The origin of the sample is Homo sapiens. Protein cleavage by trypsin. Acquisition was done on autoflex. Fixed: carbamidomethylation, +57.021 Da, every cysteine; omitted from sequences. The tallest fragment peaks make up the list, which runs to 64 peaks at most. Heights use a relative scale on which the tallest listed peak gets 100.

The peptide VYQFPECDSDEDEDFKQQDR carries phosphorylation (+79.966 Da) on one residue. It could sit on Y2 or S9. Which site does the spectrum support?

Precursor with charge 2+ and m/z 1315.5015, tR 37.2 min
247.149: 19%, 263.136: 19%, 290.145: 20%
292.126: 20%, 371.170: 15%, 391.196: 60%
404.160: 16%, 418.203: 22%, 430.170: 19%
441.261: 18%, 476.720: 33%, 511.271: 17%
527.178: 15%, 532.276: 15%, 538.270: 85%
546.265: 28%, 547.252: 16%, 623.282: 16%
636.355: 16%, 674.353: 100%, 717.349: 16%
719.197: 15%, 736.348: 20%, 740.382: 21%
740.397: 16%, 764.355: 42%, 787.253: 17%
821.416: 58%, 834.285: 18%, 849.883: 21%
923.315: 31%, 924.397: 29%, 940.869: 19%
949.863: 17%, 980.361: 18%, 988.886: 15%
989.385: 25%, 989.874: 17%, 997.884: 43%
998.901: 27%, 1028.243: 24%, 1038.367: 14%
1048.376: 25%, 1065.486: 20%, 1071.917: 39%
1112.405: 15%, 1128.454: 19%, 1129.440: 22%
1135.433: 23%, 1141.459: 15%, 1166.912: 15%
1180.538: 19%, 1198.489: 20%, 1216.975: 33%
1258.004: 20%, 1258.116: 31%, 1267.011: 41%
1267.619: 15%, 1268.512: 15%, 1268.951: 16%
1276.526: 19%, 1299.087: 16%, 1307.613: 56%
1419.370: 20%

The modification is assigned to S9: VYQFPECDS(ph)DEDEDFKQQDR. Modification at S9 explains b3 at 391.196, b4 at 538.270 and b6 at 764.355; modification at Y2 does not.

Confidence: 99%
Peak labels: {"674.353": "y5", "538.270": "b4", "391.196": "b3", "821.416": "y6", "997.884": "y16-H3PO4^2", "764.355": "b6", "1216.975": "y19-H3PO4^2", "924.397": "b7", "546.265": "y4", "1135.433": "y18-H3PO4^2", "418.203": "y3", "290.145": "y2", "1065.486": "y8", "263.136": "b2", "1180.538": "y9", "1038.367": "y16-NH3^2"}